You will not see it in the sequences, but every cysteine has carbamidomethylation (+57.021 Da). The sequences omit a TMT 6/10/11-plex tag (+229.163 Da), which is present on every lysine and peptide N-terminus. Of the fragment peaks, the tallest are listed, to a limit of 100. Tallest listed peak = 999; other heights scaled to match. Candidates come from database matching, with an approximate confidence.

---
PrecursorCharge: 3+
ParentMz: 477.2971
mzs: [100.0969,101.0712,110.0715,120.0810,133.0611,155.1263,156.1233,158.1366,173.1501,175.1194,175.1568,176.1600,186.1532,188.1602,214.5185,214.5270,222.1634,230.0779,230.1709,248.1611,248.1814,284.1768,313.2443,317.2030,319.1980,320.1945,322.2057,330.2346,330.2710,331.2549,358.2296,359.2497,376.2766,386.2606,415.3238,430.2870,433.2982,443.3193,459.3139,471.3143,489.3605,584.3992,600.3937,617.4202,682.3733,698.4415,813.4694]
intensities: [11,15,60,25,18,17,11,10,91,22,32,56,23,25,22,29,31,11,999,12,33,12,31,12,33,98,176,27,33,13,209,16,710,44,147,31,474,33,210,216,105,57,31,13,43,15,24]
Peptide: QILNDQLK (prob. 0.99)
Modified residues: only the fixed ones
Theoretical neutral mass: 1428.8706 Da
Precursor mass error: -0.8 ppm
Matched intensity: 57%
Bond coverage: 7 of 7
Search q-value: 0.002
Protein match: Intersectin-1 (ITSN1, Q15811)
Residues: 546-553
Species: Homo sapiens
Neutral mass: 1428.869 Da
Fragment ions: {"imm(Q)": 101.0712, "tag ion": 230.1709, "a1": 330.2346, "b1": 358.2296, "y1-17": 359.2497, "y1": 376.2766, "a2": 443.3193, "b2": 471.3143, "y2": 489.3605, "b3": 584.3992, "y3-17": 600.3937, "y3": 617.4202, "b4": 698.4415, "b5": 813.4694}

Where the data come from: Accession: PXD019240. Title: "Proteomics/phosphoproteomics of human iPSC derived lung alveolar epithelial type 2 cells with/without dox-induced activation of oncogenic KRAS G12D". Organism: Homo sapiens. Recorded for this sample: strain: iPSC line with NKX2-1 GFP and SFTPC tdTomato reporters; material: iPSC-derived alveolar epithelial type 2 cells; genotype: doxycycline-inducible KRAS G12D in AAVS1; extract: whole proteome; tmt mix: doxycycline vs vehicle. Digestion enzyme: trypsin. Instrument: Q Exactive HF-X. Fragments with a clear isotope pattern were recalculated as singly charged ions.